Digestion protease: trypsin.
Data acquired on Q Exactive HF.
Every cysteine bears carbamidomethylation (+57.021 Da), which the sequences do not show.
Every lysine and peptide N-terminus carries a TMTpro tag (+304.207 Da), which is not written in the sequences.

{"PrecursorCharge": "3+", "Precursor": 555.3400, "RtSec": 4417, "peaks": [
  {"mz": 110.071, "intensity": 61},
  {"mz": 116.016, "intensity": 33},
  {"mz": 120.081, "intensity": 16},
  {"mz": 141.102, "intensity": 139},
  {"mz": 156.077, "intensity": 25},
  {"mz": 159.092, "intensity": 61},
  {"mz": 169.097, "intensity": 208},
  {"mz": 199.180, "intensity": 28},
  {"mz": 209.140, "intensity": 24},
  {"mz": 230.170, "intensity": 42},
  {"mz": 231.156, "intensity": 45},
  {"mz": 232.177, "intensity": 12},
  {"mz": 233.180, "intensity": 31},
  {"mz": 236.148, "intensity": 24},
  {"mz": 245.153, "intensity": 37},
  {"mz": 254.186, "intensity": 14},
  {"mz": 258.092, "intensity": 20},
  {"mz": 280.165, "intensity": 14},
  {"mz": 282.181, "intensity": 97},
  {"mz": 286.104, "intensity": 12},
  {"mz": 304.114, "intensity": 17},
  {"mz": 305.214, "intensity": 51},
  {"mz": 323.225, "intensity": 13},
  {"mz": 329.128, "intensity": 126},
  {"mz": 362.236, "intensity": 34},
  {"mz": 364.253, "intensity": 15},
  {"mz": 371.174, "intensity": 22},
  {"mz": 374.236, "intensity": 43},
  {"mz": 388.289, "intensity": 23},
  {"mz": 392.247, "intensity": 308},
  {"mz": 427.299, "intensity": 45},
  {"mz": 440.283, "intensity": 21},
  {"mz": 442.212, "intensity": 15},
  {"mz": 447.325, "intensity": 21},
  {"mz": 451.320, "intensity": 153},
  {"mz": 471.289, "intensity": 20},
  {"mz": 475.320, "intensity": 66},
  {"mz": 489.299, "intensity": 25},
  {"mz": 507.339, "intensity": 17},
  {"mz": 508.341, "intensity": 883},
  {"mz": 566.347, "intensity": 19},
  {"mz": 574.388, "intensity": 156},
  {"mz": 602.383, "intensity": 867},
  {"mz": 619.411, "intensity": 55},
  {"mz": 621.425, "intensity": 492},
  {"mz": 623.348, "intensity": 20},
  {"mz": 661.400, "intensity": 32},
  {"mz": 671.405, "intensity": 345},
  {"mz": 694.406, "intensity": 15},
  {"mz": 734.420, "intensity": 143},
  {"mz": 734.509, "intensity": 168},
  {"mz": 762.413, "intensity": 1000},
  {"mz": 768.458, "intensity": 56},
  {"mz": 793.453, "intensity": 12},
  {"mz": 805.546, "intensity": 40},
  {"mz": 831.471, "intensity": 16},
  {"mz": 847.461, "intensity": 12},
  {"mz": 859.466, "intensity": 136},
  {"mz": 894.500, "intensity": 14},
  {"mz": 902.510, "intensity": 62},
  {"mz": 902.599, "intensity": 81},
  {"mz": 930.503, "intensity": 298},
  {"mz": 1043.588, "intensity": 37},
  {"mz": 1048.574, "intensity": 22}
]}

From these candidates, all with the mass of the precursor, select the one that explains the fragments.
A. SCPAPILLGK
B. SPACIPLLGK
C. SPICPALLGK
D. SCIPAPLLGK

The peptide is SPICPALLGK (C).

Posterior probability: 99%
Annotated peaks: b4 762.413, y2 508.341, b3 602.383, y3 621.425, b1 392.247, b6 930.503, internal PA 169.097, y4 734.509, a3 574.388, y1 451.320, a4 734.420, internal PA-CO 141.102, b5 859.466, internal CPA 329.128, internal PAL 282.181, y6 902.599, a6 902.510, whole tag 305.214, y5 805.546, b7 1043.588, b2 489.299, internal PIC 371.174, internal CP 258.092, b2-H2O 471.289, a5 831.471, a1 364.253, internal ICPA 442.212